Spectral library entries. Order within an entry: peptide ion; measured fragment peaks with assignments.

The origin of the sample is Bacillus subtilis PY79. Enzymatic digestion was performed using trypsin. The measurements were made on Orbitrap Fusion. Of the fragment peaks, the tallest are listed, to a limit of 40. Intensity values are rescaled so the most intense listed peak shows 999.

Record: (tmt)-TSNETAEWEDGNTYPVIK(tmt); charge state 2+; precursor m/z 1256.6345
<pre>
259.267 ... 999,
685.482 ... 521 (y4),
230.171 ... 349 (tag ion),
376.276 ... 334 (y1),
962.464 ... 316 (b7),
489.361 ... 233 (y2),
762.385 ... 190 (b5),
661.337 ... 177 (b4),
833.421 ... 161 (b6),
633.342 ... 104 (a4),
532.294 ... 81 (b3),
178.232 ... 78,
1148.540 ... 75 (b8),
934.467 ... 69 (a7),
848.545 ... 66 (y5),
331.219 ... 61 (b1),
176.160 ... 60,
418.250 ... 48 (b2),
805.428 ... 46 (a6),
188.160 ... 46,
1277.581 ... 44 (b9),
734.390 ... 44 (a5),
1392.605 ... 43 (b10),
159.092 ... 40 (W immonium),
949.593 ... 37 (y6),
303.224 ... 37 (a1),
504.299 ... 33 (a3),
136.076 ... 33 (Y immonium),
1055.700 ... 32,
169.134 ... 29 (internal PV-CO),
197.129 ... 26 (internal PV),
499.179 ... 25,
588.429 ... 23 (y3),
1120.542 ... 23 (a8),
718.358 ... 23,
1121.661 ... 20,
390.256 ... 19 (a2),
815.412 ... 19 (b6-H2O),
744.374 ... 18 (b5-H2O),
138.055 ... 18
</pre>
Probability correct: 99%

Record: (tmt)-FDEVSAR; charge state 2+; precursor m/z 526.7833
<pre>
1052.560 ... 999 (prec),
259.264 ... 726,
894.430 ... 568,
621.310 ... 350 (b3),
561.301 ... 220 (y5),
175.119 ... 209 (y1),
492.267 ... 196 (b2),
230.170 ... 179 (tag ion),
720.379 ... 163 (b4),
248.181 ... 159,
877.410 ... 151,
807.411 ... 148 (b5),
432.257 ... 108 (y4),
789.400 ... 96 (b5-H2O),
158.092 ... 85 (y1-NH3),
676.328 ... 79 (y6),
823.398 ... 77,
593.315 ... 71 (a3),
110.071 ... 69,
855.499 ... 66,
170.081 ... 55,
692.384 ... 55 (a4),
232.141 ... 52,
1034.550 ... 50,
198.076 ... 45,
376.276 ... 45,
316.162 ... 44 (y3-NH3),
229.130 ... 38 (y2-NH3),
377.239 ... 37 (b1),
779.417 ... 36 (a5),
579.326 ... 36,
136.076 ... 31,
176.160 ... 31,
188.160 ... 29,
255.098 ... 28,
245.077 ... 28,
253.130 ... 27,
311.143 ... 27,
850.452 ... 27,
697.429 ... 27
</pre>
Probability correct: 99%

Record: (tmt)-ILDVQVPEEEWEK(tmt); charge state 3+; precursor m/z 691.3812
<pre>
259.267 ... 999,
798.494 ... 973 (b5),
571.367 ... 899 (b3),
376.277 ... 683 (y1),
670.436 ... 446 (b4),
230.171 ... 426 (tag ion),
505.320 ... 408 (y2),
1175.580 ... 304 (y7),
897.563 ... 245 (b6),
227.103 ... 192 (internal PE),
489.361 ... 184,
949.485 ... 183 (y5),
1156.529 ... 177,
1223.593 ... 167,
770.499 ... 161 (a5),
820.443 ... 153 (y4),
604.388 ... 145,
199.108 ... 145 (internal PE-CO),
356.146 ... 140 (internal PEE),
343.255 ... 134 (b1),
1139.499 ... 133,
687.462 ... 125,
159.092 ... 106 (W immonium),
682.871 ... 103,
717.473 ... 97,
1078.527 ... 96 (y6),
120.081 ... 94,
456.339 ... 91 (b2),
485.189 ... 88 (internal PEEE),
136.076 ... 88,
949.667 ... 86,
576.383 ... 80,
784.398 ... 72,
102.055 ... 69 (E immonium),
487.309 ... 68 (y2-H2O),
671.313 ... 68,
1113.518 ... 65,
669.881 ... 63,
1206.599 ... 59,
315.260 ... 58 (a1)
</pre>
Probability correct: 99%

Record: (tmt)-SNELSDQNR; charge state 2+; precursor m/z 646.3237
<pre>
259.267 ... 999,
1133.516 ... 794,
614.315 ... 500,
875.434 ... 420 (b6),
417.222 ... 415 (y3),
560.290 ... 281 (b3),
230.171 ... 268 (tag ion),
1069.490 ... 236,
175.119 ... 203 (y1),
744.375 ... 164,
1116.498 ... 159,
1273.621 ... 156,
673.374 ... 153 (b4),
1062.485 ... 120,
760.407 ... 100 (b5),
732.366 ... 91 (y6),
582.290 ... 88,
258.157 ... 81,
532.295 ... 80 (a3),
1003.493 ... 76 (b7),
975.455 ... 76 (y8),
793.429 ... 70,
970.471 ... 70,
630.333 ... 66,
110.071 ... 61,
1141.585 ... 61,
317.203 ... 59 (b1),
272.136 ... 57 (y2-NH3),
431.246 ... 55 (b2),
400.195 ... 51 (y3-NH3),
176.160 ... 50,
386.216 ... 48,
559.294 ... 47,
488.256 ... 45,
706.397 ... 44,
637.816 ... 44 (prec-NH3++),
158.093 ... 42 (y1-NH3),
619.281 ... 41 (y5),
188.160 ... 41,
869.415 ... 40
</pre>
Probability correct: 99%